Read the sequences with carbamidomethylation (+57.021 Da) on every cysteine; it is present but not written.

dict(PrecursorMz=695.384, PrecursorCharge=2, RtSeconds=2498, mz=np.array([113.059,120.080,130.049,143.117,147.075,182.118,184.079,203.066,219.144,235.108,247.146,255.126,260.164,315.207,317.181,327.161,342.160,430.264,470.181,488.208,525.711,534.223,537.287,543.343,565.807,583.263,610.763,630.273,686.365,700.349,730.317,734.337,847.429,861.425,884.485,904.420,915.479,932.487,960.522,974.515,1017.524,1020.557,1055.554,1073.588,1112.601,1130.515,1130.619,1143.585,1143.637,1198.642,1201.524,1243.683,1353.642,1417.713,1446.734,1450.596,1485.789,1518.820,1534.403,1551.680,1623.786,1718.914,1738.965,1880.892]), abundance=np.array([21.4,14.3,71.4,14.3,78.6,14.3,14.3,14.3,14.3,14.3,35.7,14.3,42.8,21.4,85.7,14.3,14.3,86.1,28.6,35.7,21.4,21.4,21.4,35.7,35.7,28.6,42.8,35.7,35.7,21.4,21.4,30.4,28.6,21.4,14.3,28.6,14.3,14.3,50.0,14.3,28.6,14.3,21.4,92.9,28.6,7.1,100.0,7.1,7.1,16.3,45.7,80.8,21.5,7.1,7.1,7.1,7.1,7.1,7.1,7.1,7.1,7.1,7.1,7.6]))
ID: VFLDSGDLLLGLQ
Posterior probability: 99%
Mods: none | Formula: C64H104N14O20 | Calculated mass: 1388.7551 Da | Share of listed intensity explained: 51% | Bonds covered: 7 of 12 | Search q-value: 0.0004 | Order taken from the database: V1-F2, L3-D7
Ions assigned: 120.080 = imm. F, 130.049 = y1-NH3, 147.075 = y1, 203.066 = int(DS), 247.146 = b2, 260.164 = y2, 317.181 = y3, 430.264 = y4, 543.343 = y5, 734.337 = b7, 847.429 = b8, 960.522 = b9, 1073.588 = b10, 1112.601 = b11-H2O, 1130.619 = b11, 1143.637 = y11, 1243.683 = b12

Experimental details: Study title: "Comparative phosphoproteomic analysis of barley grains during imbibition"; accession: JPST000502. The study asks how after-ripening, which reduces grain dormancy, changes phosphosignaling in barley embryos during water imbibition. Freshly harvested and after-ripened half-grains were imbibed for 0, 1, 3 and 10 h, and the phosphoproteomes of the dissected embryos were compared. Conditions of this sample: organism: Hordeum vulgare; strain: Golden Promise; material: embryo; extract: phosphopeptide enrichment (HAMMOC, titania). Protein digestion was performed with trypsin. Instrument | TripleTOF 5600.